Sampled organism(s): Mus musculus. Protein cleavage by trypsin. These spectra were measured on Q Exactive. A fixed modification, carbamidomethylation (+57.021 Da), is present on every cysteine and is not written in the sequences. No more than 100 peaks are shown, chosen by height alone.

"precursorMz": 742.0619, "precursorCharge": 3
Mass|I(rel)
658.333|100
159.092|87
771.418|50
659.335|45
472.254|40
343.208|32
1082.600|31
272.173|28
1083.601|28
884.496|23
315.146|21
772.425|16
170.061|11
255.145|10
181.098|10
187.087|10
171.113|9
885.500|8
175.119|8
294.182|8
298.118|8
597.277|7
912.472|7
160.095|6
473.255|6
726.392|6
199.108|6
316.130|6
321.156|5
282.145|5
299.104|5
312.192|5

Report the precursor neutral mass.
2223.164 Da, the result of (m/z minus 1.00728) times 3.

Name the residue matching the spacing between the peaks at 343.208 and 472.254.
The interval measures 129.046 and matches glutamate (E), residue mass 129.043.

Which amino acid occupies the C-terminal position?
The residue is arginine (R).

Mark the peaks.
{"159.092": "imm W", "160.095": "imm W isotope", "171.113": "b2+", "175.119": "y1+", "181.098": "internal TP-H2O", "199.108": "internal TP", "255.145": "y2-NH3+", "272.173": "y2+", "294.182": "internal PTL-H2O", "298.118": "internal WE-H2O", "312.192": "internal PTL", "315.146": "internal WQ", "316.130": "internal WE", "321.156": "y5-NH3++", "343.208": "y3+", "472.254": "y4+", "473.255": "y4+ isotope", "658.333": "y5+", "659.335": "y5+ isotope", "726.392": "b6+", "771.418": "y6+", "772.425": "y6+ isotope", "884.496": "y7+", "885.500": "y7+ isotope", "912.472": "b7+", "1082.600": "y9+", "1083.601": "y9+ isotope"}

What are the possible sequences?
GLWQQLWETPTLLWEAPR [very high, 99%]